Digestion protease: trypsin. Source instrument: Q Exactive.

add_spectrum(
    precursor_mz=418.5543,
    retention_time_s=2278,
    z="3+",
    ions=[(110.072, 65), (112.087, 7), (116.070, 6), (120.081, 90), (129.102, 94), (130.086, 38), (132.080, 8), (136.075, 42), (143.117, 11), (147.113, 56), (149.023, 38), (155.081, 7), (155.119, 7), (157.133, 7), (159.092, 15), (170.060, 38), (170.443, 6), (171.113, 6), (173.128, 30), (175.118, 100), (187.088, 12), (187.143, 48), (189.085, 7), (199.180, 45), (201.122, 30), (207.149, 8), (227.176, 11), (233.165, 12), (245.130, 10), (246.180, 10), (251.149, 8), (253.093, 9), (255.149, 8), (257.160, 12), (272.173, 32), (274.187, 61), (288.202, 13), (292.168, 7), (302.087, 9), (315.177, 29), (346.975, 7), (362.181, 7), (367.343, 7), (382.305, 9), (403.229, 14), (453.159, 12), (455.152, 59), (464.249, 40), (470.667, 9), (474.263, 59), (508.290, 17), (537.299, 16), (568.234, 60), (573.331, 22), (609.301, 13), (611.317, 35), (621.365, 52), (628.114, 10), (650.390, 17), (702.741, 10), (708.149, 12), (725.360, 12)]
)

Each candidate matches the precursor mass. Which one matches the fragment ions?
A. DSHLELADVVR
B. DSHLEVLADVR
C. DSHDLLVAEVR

Choose C, DSHDLLVAEVR.

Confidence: confident, 99%
Matched peaks:
175.12  y1 +R
274.19  y2 +V
403.23  y3 +E
474.26  y4 +A
573.33  y5 +V
455.15  b4
568.23  b5 +L
257.16  y2-NH3
110.07  imm H
112.09  imm R-NH3